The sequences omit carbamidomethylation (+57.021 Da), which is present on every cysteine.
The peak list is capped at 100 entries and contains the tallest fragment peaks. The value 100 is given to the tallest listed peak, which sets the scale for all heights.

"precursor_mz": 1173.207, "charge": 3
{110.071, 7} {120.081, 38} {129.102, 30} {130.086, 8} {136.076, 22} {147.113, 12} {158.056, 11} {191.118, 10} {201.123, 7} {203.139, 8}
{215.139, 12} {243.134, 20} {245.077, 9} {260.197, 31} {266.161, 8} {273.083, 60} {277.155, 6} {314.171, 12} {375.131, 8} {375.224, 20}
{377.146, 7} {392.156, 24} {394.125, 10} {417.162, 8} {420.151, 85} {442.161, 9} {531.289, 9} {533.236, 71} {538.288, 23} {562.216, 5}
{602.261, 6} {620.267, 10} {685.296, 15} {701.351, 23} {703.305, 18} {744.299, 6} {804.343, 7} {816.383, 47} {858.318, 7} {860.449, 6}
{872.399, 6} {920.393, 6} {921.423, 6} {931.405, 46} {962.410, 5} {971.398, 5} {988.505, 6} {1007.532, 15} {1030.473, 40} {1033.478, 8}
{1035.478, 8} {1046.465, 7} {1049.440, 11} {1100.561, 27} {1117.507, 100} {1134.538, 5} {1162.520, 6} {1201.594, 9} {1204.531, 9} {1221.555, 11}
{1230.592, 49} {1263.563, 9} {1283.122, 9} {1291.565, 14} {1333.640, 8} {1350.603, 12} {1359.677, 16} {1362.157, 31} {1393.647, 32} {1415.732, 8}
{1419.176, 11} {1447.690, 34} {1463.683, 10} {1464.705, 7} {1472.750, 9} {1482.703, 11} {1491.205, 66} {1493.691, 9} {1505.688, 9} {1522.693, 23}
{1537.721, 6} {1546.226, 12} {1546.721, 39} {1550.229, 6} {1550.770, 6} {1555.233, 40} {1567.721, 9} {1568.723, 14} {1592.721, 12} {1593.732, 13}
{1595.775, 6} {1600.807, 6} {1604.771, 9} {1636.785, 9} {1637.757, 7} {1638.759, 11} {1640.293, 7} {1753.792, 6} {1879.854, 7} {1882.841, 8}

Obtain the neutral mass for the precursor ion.
The calculation (m/z − 1.00728) × 3 returns 3516.599 Da.

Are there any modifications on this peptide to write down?
Yes, list acetylation on the N-terminus and deamidation on N1.

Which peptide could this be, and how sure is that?
1. (+42.01)-N(+0.98)DFISTLSSASSKADADELEYLSVDDYYDLK [0.99]

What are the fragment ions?
120.081  imm F
129.102  y1-H2O
130.086  y1-NH3
136.076  imm Y
147.113  y1
201.123  IS internal
215.139  TL internal
243.134  EL internal
245.077  a2
260.197  y2
277.155  YL internal
375.224  y3
394.125  DDY internal
417.162  SVDD internal
442.161  DYY internal
533.236  b4
538.288  y4
620.267  b5
701.351  y5
703.305  b6-H2O
816.383  y6
921.423  b8
931.405  y7
1030.473  y8
1033.478  y17²⁺
1117.507  y9
1230.592  y10
1393.647  y11
1505.688  y12-NH3
1522.693  y12
1567.721  b15
1568.723  b15 iso1
1638.759  b16
1753.792  b17
1879.854  y15
1882.841  b18

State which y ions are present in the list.
y1, y2, y3, y4, y5, y6, y7, y8, y9, y10, y11, y12, y15 and y17.